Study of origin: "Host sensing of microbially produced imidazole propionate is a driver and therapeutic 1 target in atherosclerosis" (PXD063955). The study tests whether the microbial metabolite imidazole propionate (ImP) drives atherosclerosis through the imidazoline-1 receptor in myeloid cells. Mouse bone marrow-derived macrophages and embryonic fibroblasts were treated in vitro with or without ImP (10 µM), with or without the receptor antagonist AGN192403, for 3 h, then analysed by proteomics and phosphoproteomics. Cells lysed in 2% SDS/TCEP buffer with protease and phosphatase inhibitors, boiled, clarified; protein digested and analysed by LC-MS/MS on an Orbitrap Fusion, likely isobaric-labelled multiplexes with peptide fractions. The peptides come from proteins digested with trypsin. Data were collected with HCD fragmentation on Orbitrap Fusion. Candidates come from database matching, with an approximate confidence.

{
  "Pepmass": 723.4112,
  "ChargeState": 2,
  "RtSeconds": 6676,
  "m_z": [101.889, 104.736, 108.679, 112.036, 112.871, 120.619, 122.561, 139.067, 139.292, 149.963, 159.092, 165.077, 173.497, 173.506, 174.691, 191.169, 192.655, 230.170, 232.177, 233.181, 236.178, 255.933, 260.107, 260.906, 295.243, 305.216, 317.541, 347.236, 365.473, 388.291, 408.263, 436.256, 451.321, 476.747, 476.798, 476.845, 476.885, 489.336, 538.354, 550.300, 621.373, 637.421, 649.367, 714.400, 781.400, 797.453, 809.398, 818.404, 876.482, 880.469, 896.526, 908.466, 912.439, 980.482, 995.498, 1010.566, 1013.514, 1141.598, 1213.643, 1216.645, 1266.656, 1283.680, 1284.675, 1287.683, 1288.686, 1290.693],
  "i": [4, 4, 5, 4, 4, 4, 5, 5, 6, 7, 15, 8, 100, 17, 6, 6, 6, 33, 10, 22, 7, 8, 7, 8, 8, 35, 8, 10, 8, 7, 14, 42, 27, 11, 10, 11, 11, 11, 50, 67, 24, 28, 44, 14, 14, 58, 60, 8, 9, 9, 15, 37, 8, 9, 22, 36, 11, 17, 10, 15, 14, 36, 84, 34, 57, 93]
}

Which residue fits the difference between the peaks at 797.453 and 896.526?
Taking the difference yields 99.073, in agreement with valine (V), residue mass 99.068.

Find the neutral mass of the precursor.
Evaluating 2 × (m/z − 1.00728) gives 1444.808 Da.

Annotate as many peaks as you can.
451.321 y1, 538.354 y2, 637.421 y3, 797.453 y4, 896.526 y5, 1010.566 y6, 436.256 b1, 550.300 b2, 649.367 b3, 809.398 b4, 908.466 b5, 995.498 b6, 408.263 a1, 621.373 a3, 781.400 a4, 880.469 a5, 714.400 prec-H2O²⁺, 305.216 cleaved tag

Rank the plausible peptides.
(tmtpro)-MNVC(cam)VSK(tmtpro) (99%)

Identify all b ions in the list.
b1, b2, b3, b4, b5 and b6.